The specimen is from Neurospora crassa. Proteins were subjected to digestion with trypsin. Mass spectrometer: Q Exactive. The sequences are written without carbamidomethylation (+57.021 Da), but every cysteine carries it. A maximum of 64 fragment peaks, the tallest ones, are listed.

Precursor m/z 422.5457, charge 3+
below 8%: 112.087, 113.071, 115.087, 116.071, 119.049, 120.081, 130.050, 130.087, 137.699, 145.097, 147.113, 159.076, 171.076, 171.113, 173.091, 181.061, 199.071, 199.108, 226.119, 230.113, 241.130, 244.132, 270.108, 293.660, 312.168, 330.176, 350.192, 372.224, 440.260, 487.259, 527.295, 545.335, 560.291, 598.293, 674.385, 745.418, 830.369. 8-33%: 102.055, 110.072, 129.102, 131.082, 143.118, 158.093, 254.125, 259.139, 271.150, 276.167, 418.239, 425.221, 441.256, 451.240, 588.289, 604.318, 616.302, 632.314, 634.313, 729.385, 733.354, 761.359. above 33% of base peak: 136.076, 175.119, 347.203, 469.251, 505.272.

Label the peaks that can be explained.
y1 175.119
y2 276.167
y3 347.203
y4 418.239
y5 505.272
y6 634.313
b2 271.150
b4 469.251
b5 632.314
b6 761.359
y1-NH3 158.093
y2-NH3 259.139
y3-NH3 330.176
y5-H2O 487.259
y5-H2O²⁺ 244.132
y6-H2O 616.302
b2-NH3 254.125
b3-H2O 350.192
b4-H2O 451.240
b7-H2O 830.369
a4 441.256
a5 604.318
int(SA-CO) 131.082
int(AT-CO) 145.097
int(SA) 159.076
int(PT-CO) 171.113
int(AT) 173.091
int(PT) 199.108
int(SAA) 230.113
immonium E 102.055
immonium R-NH3 112.087
immonium Y 136.076

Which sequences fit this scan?
NRPTYESAATR
Reliability: 0.99